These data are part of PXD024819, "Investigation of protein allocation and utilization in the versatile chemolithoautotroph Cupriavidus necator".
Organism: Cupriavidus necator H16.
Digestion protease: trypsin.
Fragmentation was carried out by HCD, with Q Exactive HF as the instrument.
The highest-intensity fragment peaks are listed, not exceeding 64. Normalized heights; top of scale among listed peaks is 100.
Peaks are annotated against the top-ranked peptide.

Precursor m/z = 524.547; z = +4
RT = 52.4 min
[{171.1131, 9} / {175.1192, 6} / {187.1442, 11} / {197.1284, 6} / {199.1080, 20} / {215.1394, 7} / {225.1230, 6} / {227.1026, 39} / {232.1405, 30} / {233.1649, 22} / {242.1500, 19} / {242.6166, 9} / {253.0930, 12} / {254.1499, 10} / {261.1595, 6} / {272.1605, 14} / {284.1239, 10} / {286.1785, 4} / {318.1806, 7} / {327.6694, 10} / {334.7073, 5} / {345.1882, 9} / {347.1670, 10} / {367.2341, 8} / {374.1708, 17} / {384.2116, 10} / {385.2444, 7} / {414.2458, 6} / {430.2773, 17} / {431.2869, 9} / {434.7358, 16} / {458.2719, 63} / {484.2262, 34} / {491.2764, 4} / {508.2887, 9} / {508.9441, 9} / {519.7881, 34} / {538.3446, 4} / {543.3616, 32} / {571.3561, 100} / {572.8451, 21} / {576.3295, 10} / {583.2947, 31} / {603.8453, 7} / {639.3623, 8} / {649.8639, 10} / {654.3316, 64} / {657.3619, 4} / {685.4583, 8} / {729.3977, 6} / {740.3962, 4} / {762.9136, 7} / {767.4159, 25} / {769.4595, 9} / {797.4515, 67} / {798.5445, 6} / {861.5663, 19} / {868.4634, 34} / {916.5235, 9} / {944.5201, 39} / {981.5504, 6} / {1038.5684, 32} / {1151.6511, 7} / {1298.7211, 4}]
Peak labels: internal-IG (171.1131) | y(1) (175.1192) | internal-TI-CO (187.1442) | internal-TI-H2O (197.1284) | internal-PE-CO (199.1080) | internal-TI (215.1394) | internal-PE (227.1026) | y(2) (232.1405) | internal-FI-CO (233.1649) | y(4)++ (242.6166) | internal-HN(deam) (253.0930) | internal-GLT-H2O (254.1499) | internal-FI (261.1595) | internal-GLT (272.1605) | b(5)++ (286.1785) | internal-FIG (318.1806) | y(6)++ (327.6694) | b(6)++ (334.7073) | b(3) (345.1882) | y(3) (347.1670) | internal-PEF (374.1708) | y(7)++ (384.2116) | internal-IGLT (385.2444) | a(4) (430.2773) | y(8)++ (434.7358) | b(4) (458.2719) | y(4) (484.2262) | y(9)++ (491.2764) | y(14)+++ (508.9441) | y(10)++ (519.7881) | a(5) (543.3616) | b(5) (571.3561) | y(11)++ (576.3295) | y(5) (583.2947) | y(12)++ (649.8639) | y(6) (654.3316) | internal-PEFIGL (657.3619) | y(14)++ (762.9136) | y(7) (767.4159) | a(7) (769.4595) | b(7) (797.4515) | y(8) (868.4634) | a(8) (916.5235) | b(8) (944.5201) | y(9) (981.5504) | y(10) (1038.5684) | y(11) (1151.6511) | y(12) (1298.7211)
Proposed peptide: RSTILPEFIGLTIAVHN(deam)GR [0.99]
Modified residues: deamidation on N17
Formula: C94H155N27O27
Matched intensity: 86%
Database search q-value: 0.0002
From protein: Small ribosomal subunit protein uS19 (rpsS, Q0K623)
Position in protein: 37-55
Species: Cupriavidus necator